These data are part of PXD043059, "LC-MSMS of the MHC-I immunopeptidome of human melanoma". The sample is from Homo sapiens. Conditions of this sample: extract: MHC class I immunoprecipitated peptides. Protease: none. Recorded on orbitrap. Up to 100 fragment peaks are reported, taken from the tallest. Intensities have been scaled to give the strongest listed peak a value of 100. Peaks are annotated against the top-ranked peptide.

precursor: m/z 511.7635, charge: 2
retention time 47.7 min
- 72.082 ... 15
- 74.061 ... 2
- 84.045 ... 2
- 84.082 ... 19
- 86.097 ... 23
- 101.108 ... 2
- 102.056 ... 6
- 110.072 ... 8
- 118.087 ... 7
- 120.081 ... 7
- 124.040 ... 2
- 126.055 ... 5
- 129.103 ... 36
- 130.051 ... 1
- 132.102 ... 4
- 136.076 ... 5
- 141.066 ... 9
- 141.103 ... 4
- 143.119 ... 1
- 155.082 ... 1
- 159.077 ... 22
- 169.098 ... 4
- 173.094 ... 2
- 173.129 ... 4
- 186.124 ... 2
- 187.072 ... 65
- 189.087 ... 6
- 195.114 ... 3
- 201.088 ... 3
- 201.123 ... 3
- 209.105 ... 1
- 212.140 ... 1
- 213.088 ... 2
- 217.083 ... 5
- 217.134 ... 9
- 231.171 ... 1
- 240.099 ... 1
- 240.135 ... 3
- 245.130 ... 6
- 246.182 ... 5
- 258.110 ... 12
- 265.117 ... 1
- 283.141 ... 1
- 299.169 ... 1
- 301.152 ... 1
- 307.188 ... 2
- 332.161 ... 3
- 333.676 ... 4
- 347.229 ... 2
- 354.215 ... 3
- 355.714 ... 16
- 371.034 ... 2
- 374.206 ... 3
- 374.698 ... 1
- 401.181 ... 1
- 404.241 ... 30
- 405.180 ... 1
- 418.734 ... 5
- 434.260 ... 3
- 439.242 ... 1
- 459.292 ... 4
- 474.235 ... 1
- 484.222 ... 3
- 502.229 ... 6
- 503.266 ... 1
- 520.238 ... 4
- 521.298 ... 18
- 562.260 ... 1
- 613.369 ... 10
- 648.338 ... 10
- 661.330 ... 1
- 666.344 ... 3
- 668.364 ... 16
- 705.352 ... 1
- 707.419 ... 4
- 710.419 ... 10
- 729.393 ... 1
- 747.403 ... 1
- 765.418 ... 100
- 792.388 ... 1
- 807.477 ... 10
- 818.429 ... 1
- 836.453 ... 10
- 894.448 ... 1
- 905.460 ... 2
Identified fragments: 118.087: y1; 246.182: y2; 347.229: y3; 434.260: y4; 521.298: y5; 668.364: y6; 765.418: y7; 836.453: y8; 418.734: y8^2; 187.072: b2; 258.110: b3; 502.229: b5; 747.403: y7-H2O; 374.206: y7-H2O^2; 374.698: y7-NH3^2; 240.099: b3-H2O; 484.222: b5-H2O; 159.077: a2; 474.235: a5; 141.103: int AP-CO; 169.098: int AP; 173.094: int EA-CO; 189.087: int ST; 201.088: int EA; 217.134: int PF-CO; 245.130: int PF; 332.161: int PFS; 648.338: int PFSSTK; 72.082: imm(V); 74.061: imm(T); 84.045: imm(E-H2O); 84.082: imm(K-NH3); 101.108: imm(K); 102.056: imm(E); 120.081: imm(F)
ID: GEAPFSSTKV, 0.99
PTMs: none
Calculated mass: 1021.5080 Da
Precursor mass error: +4.3 ppm
Cleavages seen: 8 of 9
Observed mass: 1021.512 Da
Residues whose order the peaks leave open: G1-E2